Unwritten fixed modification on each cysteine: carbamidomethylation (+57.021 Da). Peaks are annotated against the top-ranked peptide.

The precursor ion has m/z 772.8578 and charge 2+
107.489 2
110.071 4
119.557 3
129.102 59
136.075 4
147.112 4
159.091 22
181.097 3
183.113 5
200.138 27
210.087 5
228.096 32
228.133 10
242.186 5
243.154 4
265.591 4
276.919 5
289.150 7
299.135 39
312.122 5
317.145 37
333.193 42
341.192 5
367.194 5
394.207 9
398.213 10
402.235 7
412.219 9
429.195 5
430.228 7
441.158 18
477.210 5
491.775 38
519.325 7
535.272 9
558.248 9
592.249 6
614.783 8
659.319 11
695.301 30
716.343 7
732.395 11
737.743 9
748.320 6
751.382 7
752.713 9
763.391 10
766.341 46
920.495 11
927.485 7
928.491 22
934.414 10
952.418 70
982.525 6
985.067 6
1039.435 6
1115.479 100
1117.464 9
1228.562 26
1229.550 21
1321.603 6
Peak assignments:
- H immonium, 110.071
- y1-H2O, 129.102
- Y immonium, 136.075
- y1, 147.112
- W immonium, 159.091
- b3-H2O, 228.096
- a4, 289.150
- b4-H2O, 299.135
- b4, 317.145
- y3, 341.192
- y4, 398.213
- a5, 402.235
- b5-H2O, 412.219
- b5, 430.228
- y5, 535.272
- y9++, 558.248
- y10++, 614.783
- y6, 695.301
- y7, 766.341
- y8, 952.418
- y9, 1115.479
- y10, 1228.562
Best hit: GSTALYWACHGGHK
Match confidence: 0.99
Close rivals: n/a
Mods: only the fixed ones | Molecular formula: C68H97N21O19S | Error: +1.3 ppm | Matched intensity: 59% | Taxon: Homo sapiens | Measured neutral mass: 1543.701 Da | Residues whose order the peaks leave open: G1-A4, G12-H13

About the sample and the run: The sample was prepared from Homo sapiens. Experimental condition: run type: fraction series; strain: Hep3B; material: cells; health: hepatocellular carcinoma; method: Q Exactive, data-dependent LC-MS/MS; fraction: fraction 11. Fragmented using HCD.